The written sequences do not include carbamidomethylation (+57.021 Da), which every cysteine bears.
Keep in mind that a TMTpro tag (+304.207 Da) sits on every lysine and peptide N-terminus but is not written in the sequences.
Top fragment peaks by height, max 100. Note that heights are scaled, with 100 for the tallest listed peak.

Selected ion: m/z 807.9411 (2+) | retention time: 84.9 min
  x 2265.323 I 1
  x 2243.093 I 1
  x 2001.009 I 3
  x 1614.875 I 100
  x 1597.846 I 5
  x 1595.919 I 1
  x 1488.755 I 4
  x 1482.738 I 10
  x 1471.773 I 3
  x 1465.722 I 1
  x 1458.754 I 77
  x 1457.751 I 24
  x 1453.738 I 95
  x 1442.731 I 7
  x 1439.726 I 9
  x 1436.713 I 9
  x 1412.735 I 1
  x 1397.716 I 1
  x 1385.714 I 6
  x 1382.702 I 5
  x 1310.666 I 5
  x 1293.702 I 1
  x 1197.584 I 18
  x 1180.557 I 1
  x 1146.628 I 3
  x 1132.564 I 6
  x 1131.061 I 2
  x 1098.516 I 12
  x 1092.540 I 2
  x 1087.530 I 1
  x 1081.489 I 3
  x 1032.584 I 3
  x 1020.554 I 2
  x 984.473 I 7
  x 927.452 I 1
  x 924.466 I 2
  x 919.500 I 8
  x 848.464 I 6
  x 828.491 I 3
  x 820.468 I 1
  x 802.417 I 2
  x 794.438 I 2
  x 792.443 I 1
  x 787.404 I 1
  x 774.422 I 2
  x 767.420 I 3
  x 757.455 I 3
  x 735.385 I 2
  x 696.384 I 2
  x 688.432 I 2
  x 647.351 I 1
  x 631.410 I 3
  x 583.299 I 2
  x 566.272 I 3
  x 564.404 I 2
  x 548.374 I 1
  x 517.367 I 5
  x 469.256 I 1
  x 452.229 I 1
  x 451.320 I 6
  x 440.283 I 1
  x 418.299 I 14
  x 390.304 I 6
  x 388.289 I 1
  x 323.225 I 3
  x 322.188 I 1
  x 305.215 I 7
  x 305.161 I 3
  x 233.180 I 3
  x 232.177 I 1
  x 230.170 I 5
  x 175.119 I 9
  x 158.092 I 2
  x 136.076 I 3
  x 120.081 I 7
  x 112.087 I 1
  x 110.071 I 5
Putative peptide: LVNGCALNFFR
Assignment confidence: 99%
Also possible: none found
Modifications: only the fixed ones
Elemental formula: C67[13C]7H116N18[15N]2O18S
Monoisotopic mass: 1613.8673 Da
Precursor mass error: +0.2 ppm
Backbone bonds with an ion: 10 of 10
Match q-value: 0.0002
Protein: NADH dehydrogenase [ubiquinone] 1 alpha subcomplex subunit 8 (Ndufa8, F7EXQ7)
Taxon: Rattus norvegicus
Measured neutral mass: 1613.868 Da
Annotated peaks: R-NH3 immonium at 112.087; F immonium at 120.081; y1-NH3 at 158.092; y1 at 175.119; y2-NH3 at 305.161; tag ion at 305.215; y2 at 322.188; a1 at 390.304; b1 at 418.299; y3-NH3 at 452.229; y3 at 469.256; b2 at 517.367; y4-NH3 at 566.272; y4 at 583.299; b3 at 631.410; b4 at 688.432; y5 at 696.384; y6 at 767.420; a5 at 820.468; b5 at 848.464; b6 at 919.500; y7 at 927.452; y8 at 984.473; b7 at 1032.584; y9-NH3 at 1081.489; y9 at 1098.516; b8 at 1146.628; y10-NH3 at 1180.557; y10 at 1197.584; b9 at 1293.702; prec at 1614.875

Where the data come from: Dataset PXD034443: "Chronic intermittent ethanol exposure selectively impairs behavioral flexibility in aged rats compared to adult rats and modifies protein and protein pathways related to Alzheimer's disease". The biological source of the sample is Rattus norvegicus. Conditions of this sample: material: hippocampus; time: young adult (8 weeks old at start); tmt mix: ethanol gavage and water gavage rats; fraction: 22. Proteolysis was carried out with trypsin. Instrument: Q Exactive HF.